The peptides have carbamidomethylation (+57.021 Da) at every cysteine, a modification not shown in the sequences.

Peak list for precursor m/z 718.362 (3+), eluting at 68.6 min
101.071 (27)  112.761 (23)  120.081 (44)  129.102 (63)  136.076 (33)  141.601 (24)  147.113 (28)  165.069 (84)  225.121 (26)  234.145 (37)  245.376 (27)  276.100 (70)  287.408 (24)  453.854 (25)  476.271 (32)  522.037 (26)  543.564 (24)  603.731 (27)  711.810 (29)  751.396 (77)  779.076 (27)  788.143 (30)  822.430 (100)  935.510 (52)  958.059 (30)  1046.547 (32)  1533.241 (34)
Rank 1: M[+15.9949]QTDLDKELQLAFQEISK
Assignment confidence: 90%
Modified residues: oxidation on M1
Elemental formula: C93H153N23O33S
Calculated monoisotopic mass: 2152.0722 Da
Matched intensity: 53%
Bonds covered: 7 of 17
Protein match: Centromere-associated protein E (Cenpe, Q6RT24)
Position in protein: 685-702
Species: Mus musculus
Observed mass: 2152.064 Da
Peaks accounted for:
- 101.07: imm(Q)
- 120.08: imm(F)
- 129.10: y1-H2O
- 147.11: y1
- 234.15: y2
- 276.10: b2
- 476.27: y4
- 751.40: y6
- 822.43: y7
- 935.51: y8
- 1046.55: y9-NH3

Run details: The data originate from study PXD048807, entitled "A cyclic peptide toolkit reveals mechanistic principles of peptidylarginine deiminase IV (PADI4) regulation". Sample origin: Mus musculus. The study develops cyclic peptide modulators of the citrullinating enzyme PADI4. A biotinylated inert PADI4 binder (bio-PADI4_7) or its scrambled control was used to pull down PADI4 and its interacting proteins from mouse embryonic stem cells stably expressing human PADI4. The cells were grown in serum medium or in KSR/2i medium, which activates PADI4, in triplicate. Conditions of this sample: strain: E14 mouse embryonic stem cells; material: cell lysate; genotype: stable expression of human PADI4; extract: cyclic peptide pull-down. The sample was digested using trypsin. Spectra were recorded on Q Exactive using HCD fragmentation.